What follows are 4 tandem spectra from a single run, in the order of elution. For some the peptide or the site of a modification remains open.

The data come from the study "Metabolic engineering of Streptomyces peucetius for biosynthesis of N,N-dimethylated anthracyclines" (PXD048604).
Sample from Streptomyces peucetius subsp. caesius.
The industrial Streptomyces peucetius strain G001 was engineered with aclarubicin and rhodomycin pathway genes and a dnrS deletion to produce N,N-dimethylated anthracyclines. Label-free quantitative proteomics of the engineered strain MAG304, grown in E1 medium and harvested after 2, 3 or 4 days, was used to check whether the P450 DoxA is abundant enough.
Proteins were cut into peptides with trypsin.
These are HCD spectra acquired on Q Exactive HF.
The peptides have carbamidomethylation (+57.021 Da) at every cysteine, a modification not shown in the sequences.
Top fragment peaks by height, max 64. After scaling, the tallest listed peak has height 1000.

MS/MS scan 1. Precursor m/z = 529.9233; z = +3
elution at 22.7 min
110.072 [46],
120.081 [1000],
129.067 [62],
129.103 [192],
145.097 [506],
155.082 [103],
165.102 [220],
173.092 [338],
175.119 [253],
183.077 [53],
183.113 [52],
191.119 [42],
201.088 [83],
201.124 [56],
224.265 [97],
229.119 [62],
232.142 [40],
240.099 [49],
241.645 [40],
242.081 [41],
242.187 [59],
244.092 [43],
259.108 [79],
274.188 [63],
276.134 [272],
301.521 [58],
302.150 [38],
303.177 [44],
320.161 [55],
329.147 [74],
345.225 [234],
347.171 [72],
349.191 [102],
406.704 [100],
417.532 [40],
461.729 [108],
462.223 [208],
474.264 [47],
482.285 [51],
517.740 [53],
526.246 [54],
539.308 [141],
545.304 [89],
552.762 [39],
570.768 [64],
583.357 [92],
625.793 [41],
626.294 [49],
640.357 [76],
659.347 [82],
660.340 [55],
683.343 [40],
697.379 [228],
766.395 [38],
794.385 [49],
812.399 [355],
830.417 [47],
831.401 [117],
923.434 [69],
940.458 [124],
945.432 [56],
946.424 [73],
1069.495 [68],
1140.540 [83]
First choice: GEADPRPAQGAAYER (0.40) / something else (0.60)
Ions assigned:
175.12  y1
240.10  b3-H2O
461.73  b9++
552.76  b12-NH3++
626.29  b6
794.39  b8
945.43  y9-NH3

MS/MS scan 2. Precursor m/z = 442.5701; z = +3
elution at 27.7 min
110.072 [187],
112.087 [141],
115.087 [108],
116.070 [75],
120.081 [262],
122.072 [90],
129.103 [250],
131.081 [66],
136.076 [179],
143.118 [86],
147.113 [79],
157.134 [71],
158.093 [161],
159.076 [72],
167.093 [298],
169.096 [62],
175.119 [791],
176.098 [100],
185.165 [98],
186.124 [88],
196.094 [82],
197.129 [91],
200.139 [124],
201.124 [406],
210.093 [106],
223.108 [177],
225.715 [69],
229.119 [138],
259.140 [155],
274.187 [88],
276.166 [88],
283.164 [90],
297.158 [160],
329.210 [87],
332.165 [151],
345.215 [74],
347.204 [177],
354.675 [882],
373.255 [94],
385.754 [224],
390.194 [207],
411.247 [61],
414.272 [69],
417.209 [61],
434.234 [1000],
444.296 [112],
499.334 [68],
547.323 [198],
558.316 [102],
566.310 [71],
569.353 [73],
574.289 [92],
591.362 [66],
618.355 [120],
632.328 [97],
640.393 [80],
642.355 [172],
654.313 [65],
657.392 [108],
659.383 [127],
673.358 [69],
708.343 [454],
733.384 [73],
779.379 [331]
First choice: unidentified

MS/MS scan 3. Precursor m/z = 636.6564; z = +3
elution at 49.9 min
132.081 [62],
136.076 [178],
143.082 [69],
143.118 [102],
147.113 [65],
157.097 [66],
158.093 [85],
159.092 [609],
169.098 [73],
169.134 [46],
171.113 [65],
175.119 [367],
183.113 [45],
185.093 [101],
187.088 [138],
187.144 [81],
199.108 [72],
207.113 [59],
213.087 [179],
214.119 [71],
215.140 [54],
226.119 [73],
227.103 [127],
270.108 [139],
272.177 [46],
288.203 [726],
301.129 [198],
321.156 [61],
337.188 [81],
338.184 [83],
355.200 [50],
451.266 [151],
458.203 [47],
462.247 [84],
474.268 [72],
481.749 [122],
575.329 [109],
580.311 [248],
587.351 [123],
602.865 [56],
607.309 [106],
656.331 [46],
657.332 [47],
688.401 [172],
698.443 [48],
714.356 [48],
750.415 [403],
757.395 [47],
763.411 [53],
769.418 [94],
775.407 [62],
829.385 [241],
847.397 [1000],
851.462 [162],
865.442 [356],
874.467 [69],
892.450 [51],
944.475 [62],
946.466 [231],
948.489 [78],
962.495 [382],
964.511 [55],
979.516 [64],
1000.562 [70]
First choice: GGWLNTGDKQYTLADLR (0.90)
Precursor mass error: -3.3 ppm; Intensity explained: 36%; Cleavages seen: 8 of 16
Ions assigned:
136.08  Y immonium
158.09  y1-NH3
159.09  W immonium
175.12  y1
288.20  y2
301.13  b3
474.27  y4
481.75  y8-NH3++
587.35  y5
688.40  y6
851.46  y7
962.50  y8-NH3
979.52  y8
Likely co-fragmented peptide: EFIRDADVPDGLEIYR [z=3] - y2 338.18, y3 451.27, y4 580.31, y6 750.42, b7 847.40, y7 865.44, b8 946.47

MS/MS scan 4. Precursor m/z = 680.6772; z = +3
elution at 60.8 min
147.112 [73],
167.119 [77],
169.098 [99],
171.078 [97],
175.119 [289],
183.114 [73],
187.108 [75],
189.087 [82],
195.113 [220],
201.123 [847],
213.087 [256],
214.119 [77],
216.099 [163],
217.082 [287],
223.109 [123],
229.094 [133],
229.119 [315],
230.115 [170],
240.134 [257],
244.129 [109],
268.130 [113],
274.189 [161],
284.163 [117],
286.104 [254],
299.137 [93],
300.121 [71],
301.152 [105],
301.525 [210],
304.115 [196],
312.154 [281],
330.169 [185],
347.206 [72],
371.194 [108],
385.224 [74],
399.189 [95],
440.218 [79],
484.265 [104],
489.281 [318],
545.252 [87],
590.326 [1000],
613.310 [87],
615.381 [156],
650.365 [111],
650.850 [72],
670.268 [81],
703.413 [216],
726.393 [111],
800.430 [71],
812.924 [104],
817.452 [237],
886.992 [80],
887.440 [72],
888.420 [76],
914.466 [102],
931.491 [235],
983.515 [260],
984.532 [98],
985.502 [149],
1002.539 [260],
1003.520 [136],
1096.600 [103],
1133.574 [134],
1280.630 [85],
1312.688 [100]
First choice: TDSLPDVSELGTVLEHTAR (0.90)
Precursor mass error: -3.6 ppm; Intensity explained: 19%; Cleavages seen: 10 of 18
Ions assigned:
175.12  y1
189.09  a2
217.08  b2
286.10  b3-H2O
304.12  b3
347.21  y3
399.19  b4-H2O
484.27  y4
613.31  y5
726.39  y6
983.52  y9
1096.60  y10
1312.69  y12